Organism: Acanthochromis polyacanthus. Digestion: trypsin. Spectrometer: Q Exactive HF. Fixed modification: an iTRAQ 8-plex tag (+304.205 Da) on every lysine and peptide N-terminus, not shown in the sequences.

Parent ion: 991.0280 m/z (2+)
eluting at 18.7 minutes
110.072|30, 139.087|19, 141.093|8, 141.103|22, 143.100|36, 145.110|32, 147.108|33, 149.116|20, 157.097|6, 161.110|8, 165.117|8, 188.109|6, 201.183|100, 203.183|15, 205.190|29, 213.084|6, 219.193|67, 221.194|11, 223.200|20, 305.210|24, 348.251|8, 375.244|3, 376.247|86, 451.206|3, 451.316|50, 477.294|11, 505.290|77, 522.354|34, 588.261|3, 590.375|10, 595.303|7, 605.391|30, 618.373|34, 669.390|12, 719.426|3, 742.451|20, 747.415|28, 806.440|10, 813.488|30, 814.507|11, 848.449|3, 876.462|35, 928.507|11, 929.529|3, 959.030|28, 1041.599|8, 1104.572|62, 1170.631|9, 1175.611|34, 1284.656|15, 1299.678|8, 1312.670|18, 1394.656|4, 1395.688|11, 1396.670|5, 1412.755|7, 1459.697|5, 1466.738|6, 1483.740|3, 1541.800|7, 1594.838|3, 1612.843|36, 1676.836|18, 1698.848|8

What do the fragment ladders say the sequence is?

Neutral precursor mass: 1980.041 Da, from m/z 991.0280 at charge 2+.

Reading from the C-terminal end, the y series starts at water plus a proton (19.018):
y1 451.316: +432.298 = K(+304.21)
y2 522.354: +71.038 = A
y3 669.390: +147.036 = M(+15.99)
y4 806.440: +137.050 = H
Difference between MH+ and the last y ion: 1174.61 = a stretch that the mass alone does not identify

b-ion ladder, read starting at the N-terminus, from a single proton (1.007):
b1 376.247: +375.240 = A with the terminal +304.21
b2 505.290: +129.043 = E
b3 618.373: +113.083 = L/I
b4 747.415: +129.042 = E
b5 876.462: +129.047 = E
b7 1104.572: +228.110 = a gap that fits D + L/I, or E + V, or M + P (order open)
b8 1175.611: +71.039 = A
b9 1312.670: +137.059 = H
b10 1459.697: +147.027 = M(+15.99)
Remaining mass between the last b ion and MH+ - H2O: 503.34 = a gap that fits A + K(+304.21) (order open)

Reading, N- to C-terminus: AELEE[228.110 Da]AHM(+15.99)AK (unresolved stretches are given as masses). Any L could be I.

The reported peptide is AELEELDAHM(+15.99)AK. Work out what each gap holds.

The gap of 228.110 is LD, calculated 228.111.
The peptide's calculated mass is 1980.045 Da.

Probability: 99%
Peak labels: 451.316 y1 +K, 522.354 y2 +A, 669.390 y3 +M(+15.99), 806.440 y4 +H, 376.247 b1 +A, 505.290 b2 +E, 618.373 b3 +L, 747.415 b4 +E, 876.462 b5 +E, 1104.572 b7 +LD, 1175.611 b8 +A, 1312.670 b9 +H, 1459.697 b10 +M(+15.99), 605.391 y3-CH4SO, 742.451 y4-CH4SO, 813.488 y5-CH4SO, 928.507 y6-CH4SO, 1041.599 y7-CH4SO, 1170.631 y8-CH4SO, 1299.678 y9-CH4SO, 1412.755 y10-CH4SO, 1541.800 y11-CH4SO, 1466.738 b11-CH4SO, 348.251 a1, 477.294 a2, 590.375 a3, 719.426 a4, 959.030 p-CH4SO^2+, 110.072 imm H, 305.210 whole tag